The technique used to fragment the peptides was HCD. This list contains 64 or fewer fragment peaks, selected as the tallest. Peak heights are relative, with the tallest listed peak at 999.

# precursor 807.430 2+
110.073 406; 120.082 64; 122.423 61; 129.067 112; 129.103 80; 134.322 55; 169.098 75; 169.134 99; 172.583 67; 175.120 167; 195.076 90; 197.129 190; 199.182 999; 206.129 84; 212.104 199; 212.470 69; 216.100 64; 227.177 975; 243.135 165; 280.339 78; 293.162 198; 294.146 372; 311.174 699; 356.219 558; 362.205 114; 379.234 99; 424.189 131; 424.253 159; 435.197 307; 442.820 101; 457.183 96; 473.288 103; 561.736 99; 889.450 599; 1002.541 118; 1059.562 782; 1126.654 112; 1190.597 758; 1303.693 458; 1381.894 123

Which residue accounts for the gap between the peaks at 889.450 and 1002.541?
The two peaks differ by 113.091; this matches leucine or isoleucine (L/I), residue mass 113.084.

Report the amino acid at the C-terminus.
R = arginine.

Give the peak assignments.
175.120 y1, 473.288 y4, 889.450 y8, 1002.541 y9, 1059.562 y10, 1190.597 y11, 1303.693 y12, 212.104 b2, 311.174 b3, 424.253 b4, 195.076 b2-NH3, 293.162 b3-H2O, 294.146 b3-NH3, 169.134 PV-CO internal, 197.129 PV internal, 216.100 SQ internal

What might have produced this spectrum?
{"NPVIMGLSSQNGQLR": "99%"}

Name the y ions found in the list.
y1, y4, y8, y9, y10, y11 and y12.

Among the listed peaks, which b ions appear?
b2, b3 and b4.

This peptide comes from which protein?
Probable ATP-dependent RNA helicase DDX6 (DDX6, P26196), residues 8 to 22.

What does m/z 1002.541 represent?
The ion y9 gives the peak at m/z 1002.541; it corresponds to the last 9 residues (LSSQNGQLR), charge 1+.